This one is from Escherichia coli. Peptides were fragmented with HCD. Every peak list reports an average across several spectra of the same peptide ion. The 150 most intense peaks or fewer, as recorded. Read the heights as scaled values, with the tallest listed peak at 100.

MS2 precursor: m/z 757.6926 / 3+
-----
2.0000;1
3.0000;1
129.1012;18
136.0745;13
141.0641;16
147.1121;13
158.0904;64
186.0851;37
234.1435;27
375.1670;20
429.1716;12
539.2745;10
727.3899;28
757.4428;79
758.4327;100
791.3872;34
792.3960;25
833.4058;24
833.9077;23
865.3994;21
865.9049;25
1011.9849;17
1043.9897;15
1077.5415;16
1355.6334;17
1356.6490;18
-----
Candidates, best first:
* NAGDAIM[+15.9949]QVYDGTKPM[+15.9949]DVVSK (fairly confident)
PTMs: oxidation on M7 and oxidation on M16; Molecular formula: C95H155N25O35S2; Monoisotopic mass: 2270.0559 Da; Explained intensity: 66%; Backbone bonds with an ion: 8 of 20; Protein match: 3'(2'),5'-bisphosphate nucleotidase CysQ (cysQ, P22255); Residues: 11-31; Organism: Escherichia coli; Residues the ladder does not order: N1-A2, G3-A5, M7-V9, Y10-D11, G12-K14, P15-V19
Ion assignments:
y1-H2O+ 129.1012
imm(Y) 136.0745
y1+ 147.1121
a2+ 158.0904
b2+ 186.0851
y2+ 234.1435
M[+15.9949]QV internal 375.1670
b5+ 429.1716
y10++ 539.2745
y7-CH4SO+ 727.3899
y7+ 791.3872
y7+ iso1 792.3960
y15-CH4SO++ 833.4058
y15-CH4SO++ iso1 833.9077
y15++ 865.3994
y15++ iso1 865.9049
y10+ 1077.5415
y12+ 1355.6334
y12+ iso1 1356.6490